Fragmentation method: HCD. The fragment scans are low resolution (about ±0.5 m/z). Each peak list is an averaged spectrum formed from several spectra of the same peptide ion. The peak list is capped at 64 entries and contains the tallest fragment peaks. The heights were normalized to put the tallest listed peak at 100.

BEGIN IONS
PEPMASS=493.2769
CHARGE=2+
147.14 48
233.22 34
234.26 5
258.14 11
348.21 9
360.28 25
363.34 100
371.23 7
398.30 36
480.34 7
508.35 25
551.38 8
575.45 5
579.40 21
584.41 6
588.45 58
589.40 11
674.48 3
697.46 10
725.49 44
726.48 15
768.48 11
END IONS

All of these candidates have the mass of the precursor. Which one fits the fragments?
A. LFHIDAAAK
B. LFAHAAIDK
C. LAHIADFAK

LFHIDAAAK, candidate A.

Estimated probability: 0.99
Annotated peaks: 147.14: y1; 233.22: a2; 360.28: y4; 363.34: y7 2+; 398.30: b3; 588.45: y6; 589.40: y6 iso1; 697.46: b6; 725.49: y7; 726.48: y7 iso1; 768.48: b7